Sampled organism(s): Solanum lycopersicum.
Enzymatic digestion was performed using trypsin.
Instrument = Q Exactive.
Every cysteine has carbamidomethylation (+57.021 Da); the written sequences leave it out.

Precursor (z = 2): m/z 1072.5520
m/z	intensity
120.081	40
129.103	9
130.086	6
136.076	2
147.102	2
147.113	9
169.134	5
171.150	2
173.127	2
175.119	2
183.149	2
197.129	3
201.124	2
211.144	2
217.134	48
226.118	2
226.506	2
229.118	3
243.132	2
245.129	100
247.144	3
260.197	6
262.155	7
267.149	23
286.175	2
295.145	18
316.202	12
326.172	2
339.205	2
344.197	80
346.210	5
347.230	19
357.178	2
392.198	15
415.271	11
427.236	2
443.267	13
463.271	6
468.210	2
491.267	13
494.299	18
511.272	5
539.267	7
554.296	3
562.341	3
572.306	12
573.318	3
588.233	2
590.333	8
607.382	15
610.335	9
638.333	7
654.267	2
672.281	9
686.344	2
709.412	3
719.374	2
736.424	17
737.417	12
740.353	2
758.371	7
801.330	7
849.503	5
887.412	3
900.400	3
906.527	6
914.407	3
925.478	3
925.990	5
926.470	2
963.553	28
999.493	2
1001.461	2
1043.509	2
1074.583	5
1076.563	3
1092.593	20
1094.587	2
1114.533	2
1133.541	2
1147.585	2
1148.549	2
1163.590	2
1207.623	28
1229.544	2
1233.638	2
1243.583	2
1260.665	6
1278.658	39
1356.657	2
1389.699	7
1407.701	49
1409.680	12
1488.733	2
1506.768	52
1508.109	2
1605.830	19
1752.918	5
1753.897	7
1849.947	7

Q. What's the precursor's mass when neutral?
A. First m/z − 1.00728, then × 2: 2143.089 Da.

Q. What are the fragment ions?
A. y1 +K (147.113), y2 +L (260.197), y3 +S (347.230), y4 +F (494.299), y5 +L (607.382), y6 +E (736.424), y7 +I (849.503), y8 +G (906.527), y9 +G (963.553), y10 +E (1092.593), y11 +D (1207.623), y12 +A (1278.658), y13 +E (1407.701), y14 +V (1506.768), y15 +V (1605.830), y16 +F (1752.918), y17 +P (1849.947), y17++ (925.478), b2 +FF (295.145), b3 +P (392.198), b4 +F (539.267), b5 +V (638.333), y1-H2O (129.103), y1-NH3 (130.086), y10-H2O (1074.583), y13-H2O (1389.699), a2 (267.149), a4 (511.272), a5 (610.335), int(SL-CO) (173.127), int(SL) (201.124), int(FP-CO) (217.134), int(VE) (229.118), int(IE) (243.132), int(FP) (245.129), int(FV) (247.144), int(PFV) (344.197), int(FVV) (346.210), int(EGGI) (357.178), int(PFVV) (443.267), int(FPFV) (491.267), int(PFVVE) (572.306), imm F (120.081)

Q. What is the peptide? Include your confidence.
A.
1. FFPFVVEADEGGIELFSLK, confident

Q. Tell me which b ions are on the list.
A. b2, b3, b4 and b5.